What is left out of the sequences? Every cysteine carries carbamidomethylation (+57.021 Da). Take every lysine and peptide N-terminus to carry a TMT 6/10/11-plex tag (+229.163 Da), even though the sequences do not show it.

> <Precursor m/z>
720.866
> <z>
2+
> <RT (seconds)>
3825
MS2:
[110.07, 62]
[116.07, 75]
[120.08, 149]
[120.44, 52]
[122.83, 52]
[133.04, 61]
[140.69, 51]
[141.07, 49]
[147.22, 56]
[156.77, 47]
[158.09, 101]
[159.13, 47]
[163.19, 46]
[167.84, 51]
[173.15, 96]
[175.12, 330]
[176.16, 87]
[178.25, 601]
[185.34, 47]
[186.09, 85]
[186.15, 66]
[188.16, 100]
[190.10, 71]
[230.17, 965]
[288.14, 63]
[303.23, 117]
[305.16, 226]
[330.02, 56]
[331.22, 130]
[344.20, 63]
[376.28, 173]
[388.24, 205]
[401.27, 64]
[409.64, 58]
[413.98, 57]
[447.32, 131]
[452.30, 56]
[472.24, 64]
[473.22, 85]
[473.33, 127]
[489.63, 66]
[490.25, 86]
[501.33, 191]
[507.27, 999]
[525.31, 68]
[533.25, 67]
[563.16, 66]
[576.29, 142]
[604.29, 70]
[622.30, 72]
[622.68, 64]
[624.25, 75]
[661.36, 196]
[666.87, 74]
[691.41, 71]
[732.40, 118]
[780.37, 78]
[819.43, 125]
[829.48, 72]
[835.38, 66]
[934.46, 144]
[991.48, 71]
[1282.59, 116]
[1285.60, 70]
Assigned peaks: 175.12 [y1], 507.27 [y4], 622.30 [y5], 780.37 [y7], 331.22 [b1], 388.24 [b2], 501.33 [b3], 661.36 [b4], 732.40 [b5], 819.43 [b6], 934.46 [b7], 991.48 [b8], 158.09 [y1-NH3], 305.16 [y2-NH3], 490.25 [y4-NH3], 303.23 [a1], 473.33 [a3], 186.09 [int(GQ)], 120.08 [immonium F], 133.04 [immonium C(cam)], 230.17 [cleaved tag]
Top hit: TGICASN(+0.98)GQFR
Probability: 99%
Competing matches: none
Modifications: deamidation on N7; Calculated mass: 1439.7030 Da; Explained intensity: 56%; Backbone bonds with an ion: 9 of 10; From protein: Geranylgeranyl pyrophosphate synthase-like protein (Dhaf_0098, B8FY62); Residues: 136-146; Residues the ladder does not order: Q9-F10

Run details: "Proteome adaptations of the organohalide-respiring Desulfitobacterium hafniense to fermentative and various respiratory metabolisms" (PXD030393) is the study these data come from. The sample analysed here came from Desulfitobacterium hafniense DCB-2. The sample: strain: DCB-2; material: cells; extract: OFF-Gel peptide fraction; fraction: 07. The protease here was trypsin. These are HCD spectra acquired on Orbitrap Fusion Lumos.